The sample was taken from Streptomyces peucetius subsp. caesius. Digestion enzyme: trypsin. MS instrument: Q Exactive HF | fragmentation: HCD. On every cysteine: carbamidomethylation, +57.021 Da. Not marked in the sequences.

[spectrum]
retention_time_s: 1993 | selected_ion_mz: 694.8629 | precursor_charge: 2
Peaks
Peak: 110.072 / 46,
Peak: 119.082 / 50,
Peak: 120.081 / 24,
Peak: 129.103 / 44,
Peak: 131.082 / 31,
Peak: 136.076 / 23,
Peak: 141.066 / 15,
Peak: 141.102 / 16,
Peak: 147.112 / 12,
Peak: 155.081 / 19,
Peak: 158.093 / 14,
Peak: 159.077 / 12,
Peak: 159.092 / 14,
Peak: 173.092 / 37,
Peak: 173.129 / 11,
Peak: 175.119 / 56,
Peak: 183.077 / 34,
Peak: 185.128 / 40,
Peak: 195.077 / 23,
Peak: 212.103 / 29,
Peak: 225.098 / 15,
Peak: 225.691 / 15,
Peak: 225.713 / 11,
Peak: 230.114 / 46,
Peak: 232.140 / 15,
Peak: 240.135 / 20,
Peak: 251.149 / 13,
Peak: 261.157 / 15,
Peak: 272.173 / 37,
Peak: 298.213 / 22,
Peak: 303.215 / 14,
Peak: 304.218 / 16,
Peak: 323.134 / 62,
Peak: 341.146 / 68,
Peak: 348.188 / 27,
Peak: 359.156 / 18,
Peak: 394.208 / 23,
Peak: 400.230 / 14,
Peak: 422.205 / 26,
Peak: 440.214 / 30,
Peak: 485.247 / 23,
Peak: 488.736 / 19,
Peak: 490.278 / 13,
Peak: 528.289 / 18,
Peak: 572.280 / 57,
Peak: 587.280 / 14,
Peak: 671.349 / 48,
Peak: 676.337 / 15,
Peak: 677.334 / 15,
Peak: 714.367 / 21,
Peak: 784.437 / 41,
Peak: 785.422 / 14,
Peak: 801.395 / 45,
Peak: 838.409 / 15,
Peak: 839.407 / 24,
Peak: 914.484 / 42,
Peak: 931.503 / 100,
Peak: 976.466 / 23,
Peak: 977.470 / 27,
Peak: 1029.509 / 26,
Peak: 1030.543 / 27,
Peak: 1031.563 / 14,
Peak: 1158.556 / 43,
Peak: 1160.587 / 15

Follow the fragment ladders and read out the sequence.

At charge 2+, a precursor m/z of 694.8629 gives a neutral mass of 1387.711 Da.

The y series goes from the C-terminus, and its starting value is water plus a proton (19.018):
y1 147.112: +128.094 = K
y2 261.157: +114.045 = N
y3 348.188: +87.031 = S
y4 485.247: +137.059 = H
y5 572.280: +87.033 = S
y6 671.349: +99.069 = V
y7 784.437: +113.088 = L/I
y8 931.503: +147.066 = F
Gap between the last y ion and the whole peptide (MH+): 457.22 = a gap of unknown composition

Together the steps give [gap 457.22]FLVSHSNK, with each open stretch written as its mass. L = Leu or Ile.

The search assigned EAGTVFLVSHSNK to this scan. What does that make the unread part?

457.22 Da is EAGTV, whose residues add up to 457.217.
The whole peptide comes to 1387.710 Da, against 1387.711 measured.

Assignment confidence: almost certain, 99%
Annotation: 147.112: y1; 261.157: y2; 348.188: y3; 485.247: y4; 572.280: y5; 671.349: y6; 784.437: y7; 931.503: y8; 359.156: b4; 129.103: y1-H2O; 914.484: y8-NH3; 183.077: b2-H2O; 341.146: b4-H2O; 440.214: b5-H2O; 587.280: b6-H2O; 173.092: a2; 230.114: a3; 110.072: Imm-H; 120.081: Imm-F